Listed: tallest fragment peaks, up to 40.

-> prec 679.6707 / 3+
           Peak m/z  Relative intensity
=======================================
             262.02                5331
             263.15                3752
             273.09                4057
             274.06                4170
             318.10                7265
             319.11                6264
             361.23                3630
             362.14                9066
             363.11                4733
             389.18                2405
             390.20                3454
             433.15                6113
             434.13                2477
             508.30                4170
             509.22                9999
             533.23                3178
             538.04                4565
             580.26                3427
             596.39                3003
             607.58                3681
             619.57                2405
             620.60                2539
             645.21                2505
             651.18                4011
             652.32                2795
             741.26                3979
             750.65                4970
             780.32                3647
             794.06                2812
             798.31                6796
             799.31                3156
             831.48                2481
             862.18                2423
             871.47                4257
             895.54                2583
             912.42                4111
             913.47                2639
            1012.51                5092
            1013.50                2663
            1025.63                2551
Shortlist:
#1 [Gln->pyro-Glu]-QALNQINFIDVDSYGQTK [highly likely]
Modified residues: cyclisation to pyroglutamate on the N-terminus
Elemental formula: C90H137N23O31
Theoretical neutral mass: 2035.9851 Da
Error: +2.5 ppm
Matched intensity: 41%
Backbone bonds with an ion: 10 of 17
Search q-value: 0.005
Protein: Thioredoxin reductase (trxB, Q601C1)
Location: 251-268
Taxon: Mesomycoplasma hyopneumoniae
Neutral mass: 2035.990 Da
Order not fixed by the main ion series: Q1-L3, N4-Q5, N7-F8, D10-V11, D12-S13, T17-K18
Fragment annotation: [(433.15, "y4+"), (434.13, "y4+ isotope"), (538.04, "b5+"), (596.39, "y5+"), (620.60, "b11++"), (651.18, "b6+"), (750.65, "y13++"), (794.06, "b14-H2O++"), (798.31, "y7+"), (799.31, "y7+ isotope"), (831.48, "b15++"), (871.47, "y15++"), (895.54, "b16++"), (912.42, "b8+"), (913.47, "b8+ isotope"), (1012.51, "y9+"), (1013.50, "y9+ isotope"), (1025.63, "b9+")]

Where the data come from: Species in the dataset: Mesomycoplasma hyopneumoniae 232 and Mycoplasma feriruminatoris. Conditions of this sample: strain: 232; material: cells; medium: Hayflick medium without glucose with 0.5% sodium pyruvate; time: 48 h growth. Proteins were proteolysed with trypsin. Which instrument and fragmentation? LTQ Orbitrap Velos and CID. Expect fragment mass errors of up to 0.5 m/z.